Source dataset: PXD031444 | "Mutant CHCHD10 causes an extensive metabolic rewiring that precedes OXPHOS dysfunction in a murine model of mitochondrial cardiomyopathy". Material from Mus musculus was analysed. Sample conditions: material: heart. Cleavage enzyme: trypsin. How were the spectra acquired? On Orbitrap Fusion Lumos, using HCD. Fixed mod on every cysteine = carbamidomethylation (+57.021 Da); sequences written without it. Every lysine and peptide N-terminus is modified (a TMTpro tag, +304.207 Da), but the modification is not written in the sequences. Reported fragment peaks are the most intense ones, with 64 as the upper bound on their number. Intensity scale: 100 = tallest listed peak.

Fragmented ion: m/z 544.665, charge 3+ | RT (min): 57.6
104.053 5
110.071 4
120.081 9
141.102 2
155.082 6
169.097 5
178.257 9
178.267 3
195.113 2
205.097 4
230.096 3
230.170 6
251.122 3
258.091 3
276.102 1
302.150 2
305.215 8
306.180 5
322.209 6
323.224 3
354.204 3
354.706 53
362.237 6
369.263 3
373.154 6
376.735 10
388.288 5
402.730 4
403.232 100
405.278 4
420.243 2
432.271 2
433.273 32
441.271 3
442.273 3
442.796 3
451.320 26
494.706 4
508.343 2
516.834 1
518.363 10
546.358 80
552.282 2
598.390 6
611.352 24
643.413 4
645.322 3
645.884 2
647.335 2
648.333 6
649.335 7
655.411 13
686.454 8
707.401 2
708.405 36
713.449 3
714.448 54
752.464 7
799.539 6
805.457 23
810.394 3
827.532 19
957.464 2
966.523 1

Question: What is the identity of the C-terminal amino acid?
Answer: K, that is, lysine.

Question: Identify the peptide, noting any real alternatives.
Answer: GAIPALPPCK
Assignment confidence: 99%

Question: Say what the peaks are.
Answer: 141.102: int PA-CO | 169.097: int PA | 195.113: int PP | 230.096: int PC-CO | 258.091: int PC | 305.215: intact tag | 306.180: y2++ | 354.706: y3++ | 362.237: b1 | 403.232: y4++ | 405.278: a2 | 433.273: b2 | 451.320: y1 | 518.363: a3 | 546.358: b3 | 611.352: y2 | 643.413: b4 | 686.454: a5 | 708.405: y3 | 714.448: b5 | 799.539: a6 | 805.457: y4 | 827.532: b6

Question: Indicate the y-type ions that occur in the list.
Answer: y1, y2, y3 and y4.

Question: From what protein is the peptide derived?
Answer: Mitochondrial-processing peptidase subunit beta (Pmpcb, Q9CXT8), residues 269 to 278.